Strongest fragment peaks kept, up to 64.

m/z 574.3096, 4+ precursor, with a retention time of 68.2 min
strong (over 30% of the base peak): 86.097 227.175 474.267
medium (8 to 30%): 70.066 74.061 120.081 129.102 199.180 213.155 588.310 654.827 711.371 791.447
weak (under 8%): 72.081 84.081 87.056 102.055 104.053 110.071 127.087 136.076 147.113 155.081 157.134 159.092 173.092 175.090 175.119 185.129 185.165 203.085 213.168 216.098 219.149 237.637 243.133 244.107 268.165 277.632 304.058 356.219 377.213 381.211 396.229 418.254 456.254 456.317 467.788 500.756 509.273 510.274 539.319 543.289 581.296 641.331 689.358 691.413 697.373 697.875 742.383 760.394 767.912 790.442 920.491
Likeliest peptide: KPVSAVC[Carbamidomethyl]HGPGAFILATNPTTR
How sure: high
Modifications: carbamidomethylation on C7
Error: +4.0 ppm
Explained intensity: 59%
Bond coverage: 9 of 21
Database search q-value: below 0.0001
Species: Cryptococcus neoformans
Peak identities:
ion	m/z
Imm-P	70.07
Imm-V	72.08
Imm-T	74.06
Imm-K-NH3	84.08
Imm-L/I	86.10
Imm-N	87.06
Imm-H	110.07
Imm-F	120.08
int(GP-CO)	127.09
int(GP)	155.08
int(LA-CO)	157.13
int(AT)	173.09
y1	175.12
int(LA)	185.13
int(TN)	216.10
y4++	237.64
y3	377.21
y4-H2O	456.25
y4	474.27
b12++	581.30
y5	588.31
b13++	654.83
y6	689.36
b14++	711.37
y7	760.39
b15++	767.91
Likely co-fragmented peptide: LLEPAIQYAK/2 at m/z 573.33, with y1 147.11, b2 227.18, b3 356.22, y3 381.21, y4 509.27, y7 790.44

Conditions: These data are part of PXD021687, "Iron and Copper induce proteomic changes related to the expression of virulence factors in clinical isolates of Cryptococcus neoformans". The sample was taken from Cryptococcus neoformans VNI. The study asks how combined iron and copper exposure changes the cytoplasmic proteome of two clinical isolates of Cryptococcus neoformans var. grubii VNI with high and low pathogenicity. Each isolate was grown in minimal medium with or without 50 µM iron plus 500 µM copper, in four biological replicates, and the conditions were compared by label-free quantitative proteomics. Sample details: strain: clinical isolate 2807 (VNI); material: cytoplasmic protein extract of yeast cells; medium: minimal medium. Digestion of the proteins employed trypsin. Instrument for these spectra: Q Exactive HF.